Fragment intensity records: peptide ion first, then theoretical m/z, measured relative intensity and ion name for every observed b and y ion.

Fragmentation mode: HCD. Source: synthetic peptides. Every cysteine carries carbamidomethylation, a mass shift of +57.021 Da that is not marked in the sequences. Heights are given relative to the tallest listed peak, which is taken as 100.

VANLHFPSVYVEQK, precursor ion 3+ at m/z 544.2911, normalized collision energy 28
147.113 / 9 y1
171.113 / 21 b2
252.145 / 1 y4^2
268.153 / 2 b5^2
275.171 / 13 y2
333.676 / 12 y5^2
341.687 / 4 b6^2
404.214 / 14 y3
433.730 / 4 b8^2
475.253 / 17 y8^2
503.282 / 25 y4
535.299 / 17 b5
548.787 / 2 y9^2
617.317 / 21 y10^2
666.346 / 57 y5
673.859 / 10 y11^2
678.851 / 2 b12^2
682.367 / 22 b6
730.880 / 52 y12^2
765.414 / 14 y6
766.399 / 100 y13^2
852.446 / 12 y7
866.452 / 22 b8
949.499 / 53 y8
965.520 / 16 b9
1096.567 / 19 y9
1128.584 / 5 b10
1233.626 / 4 y10

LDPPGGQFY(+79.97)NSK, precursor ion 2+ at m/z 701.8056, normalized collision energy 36
147.113 / 13 y1
229.118 / 5 b2
234.145 / 12 y2
326.171 / 4 b3
348.188 / 8 y3
539.224 / 85 y9^2
587.750 / 100 y10^2
591.217 / 11 y4
738.286 / 16 y5
980.387 / 30 y8
1077.440 / 45 y9

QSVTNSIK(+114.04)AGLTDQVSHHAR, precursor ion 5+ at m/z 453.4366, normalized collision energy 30
175.119 / 31 y1
192.111 / 7 y3^2
216.098 / 20 b2
246.156 / 25 y2
260.641 / 19 y4^2
304.157 / 31 y5^2
315.166 / 15 b3
350.841 / 11 y9^3
353.691 / 37 y6^2
383.215 / 54 y3
416.214 / 15 b4
417.720 / 35 y7^2
475.234 / 91 y8^2
511.934 / 27 y13^3
520.274 / 38 y4
525.757 / 91 y9^2
530.257 / 10 b5
549.629 / 12 y14^3
607.306 / 100 y5
610.810 / 55 y11^2
617.289 / 14 b6
646.329 / 45 y12^2
650.336 / 8 y17^3
706.374 / 42 y6
712.370 / 14 y19^3
767.398 / 13 y13^2
834.433 / 15 y7
949.460 / 8 y8
1050.508 / 8 y9

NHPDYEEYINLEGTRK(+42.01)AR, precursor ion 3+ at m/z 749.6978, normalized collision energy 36
175.119 / 12 y1
246.156 / 3 y2
252.109 / 73 b2
365.720 / 8 y6^2
416.262 / 5 y3
486.783 / 1 y8^2
543.804 / 4 y9^2
600.346 / 4 y10^2
681.878 / 18 y11^2
730.432 / 9 y6
746.399 / 15 y12^2
810.921 / 9 y13^2
885.337 / 2 b7
892.452 / 52 y14^2
949.966 / 17 y15^2
998.492 / 100 y16^2